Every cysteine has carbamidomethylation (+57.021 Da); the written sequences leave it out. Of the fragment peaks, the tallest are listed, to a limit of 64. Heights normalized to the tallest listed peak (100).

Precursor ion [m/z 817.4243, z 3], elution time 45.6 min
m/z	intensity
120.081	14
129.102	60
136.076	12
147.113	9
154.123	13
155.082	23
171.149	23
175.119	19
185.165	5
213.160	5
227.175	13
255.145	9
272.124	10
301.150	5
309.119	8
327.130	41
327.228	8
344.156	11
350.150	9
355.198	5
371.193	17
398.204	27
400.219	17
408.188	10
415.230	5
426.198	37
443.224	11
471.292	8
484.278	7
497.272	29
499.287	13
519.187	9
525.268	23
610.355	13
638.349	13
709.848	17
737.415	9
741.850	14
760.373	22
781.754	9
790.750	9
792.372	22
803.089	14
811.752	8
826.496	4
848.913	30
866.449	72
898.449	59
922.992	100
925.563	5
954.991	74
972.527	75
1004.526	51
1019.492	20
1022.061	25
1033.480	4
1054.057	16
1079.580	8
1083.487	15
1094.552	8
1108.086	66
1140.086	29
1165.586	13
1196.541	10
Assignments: imm F (120.08) | y1 (175.12) | internal GDV (272.12) | b3-NH3 (327.13) | b3 (344.16) | internal GDVV (371.19) | a4 (415.23) | b4-NH3 (426.20) | b4 (443.22) | b5-NH3 (525.27) | b6-NH3 (638.35) | y13-CH4SO++ (709.85) | b7-NH3 (737.42) | y13++ (741.85) | y14-CH4SO++ (760.37) | y14++ (792.37) | precursor-NH3+++ (811.75) | y15++ (848.91) | y16-CH4SO++ (866.45) | y16++ (898.45) | y17-CH4SO++ (922.99) | y17++ (954.99) | y18-CH4SO++ (972.53) | y18++ (1004.53) | y10-CH4SO (1019.49) | y19-CH4SO++ (1022.06) | y19++ (1054.06) | y10 (1083.49) | y21-CH4SO++ (1108.09) | y21++ (1140.09)
Sequence: (+43.01)-KGDVVIVLTGWRPGSGFTNTM(+15.99)R
Confidence in the match: long shot, 25%
Other candidates: another sequence or form [likely, 75%]
Neutral mass: 2449.251 Da

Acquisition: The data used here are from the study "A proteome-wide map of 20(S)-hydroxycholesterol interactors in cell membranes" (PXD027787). The specimen is from Mus musculus. Sample details: strain: NIH3T3; material: cell lysate; extract: biotinylated 20(S)-hydroxycholesterol probe pulldown. Protease for the digest: trypsin. The peptide ions were fragmented by HCD.